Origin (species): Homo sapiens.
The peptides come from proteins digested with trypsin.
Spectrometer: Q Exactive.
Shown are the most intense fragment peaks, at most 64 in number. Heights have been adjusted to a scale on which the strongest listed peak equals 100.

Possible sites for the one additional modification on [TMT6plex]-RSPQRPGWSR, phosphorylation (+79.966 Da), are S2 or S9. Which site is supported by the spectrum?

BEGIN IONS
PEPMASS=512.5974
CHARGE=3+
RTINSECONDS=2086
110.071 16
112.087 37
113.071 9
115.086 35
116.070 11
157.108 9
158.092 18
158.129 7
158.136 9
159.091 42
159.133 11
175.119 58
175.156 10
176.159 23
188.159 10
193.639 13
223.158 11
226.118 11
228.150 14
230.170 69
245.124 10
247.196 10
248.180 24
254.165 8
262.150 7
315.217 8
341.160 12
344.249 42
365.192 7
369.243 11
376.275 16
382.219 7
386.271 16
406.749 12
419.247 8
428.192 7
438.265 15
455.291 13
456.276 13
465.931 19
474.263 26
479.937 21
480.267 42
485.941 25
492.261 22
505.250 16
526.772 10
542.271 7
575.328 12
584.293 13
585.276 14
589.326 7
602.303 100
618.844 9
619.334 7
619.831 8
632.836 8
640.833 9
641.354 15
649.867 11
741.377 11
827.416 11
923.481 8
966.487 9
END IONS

S2 accounts for y(8)^2 at 492.261, y(4) at 505.250 and y(5) at 602.303, which S9 cannot do. The modification is on S2: [TMT6plex]-RS[Phospho]PQRPGWSR.

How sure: 99%
Peaks accounted for: y(1) 175.12 | y(2) 262.15 | y(4) 505.25 | y(5) 602.30 | y(8)^2 492.26 | b(1) 386.27 | b(1)^2 193.64 | y(1)-H2O 157.11 | y(1)-NH3 158.09 | y(2)-NH3 245.12 | y(5)-H2O 584.29 | y(5)-NH3 585.28 | y(6)-NH3 741.38 | y(8)-NH3 966.49 | y(9)-H3PO4^2 526.77 | b(2)-H3PO4 455.29 | b(2)-H3PO4^2 228.15 | precursor-H3PO4^3 479.94 | int. PGW 341.16 | int. PQR 382.22 | int. PGWS 428.19 | imm. R-NH3 112.09 | imm. W 159.09 | cleaved tag 230.17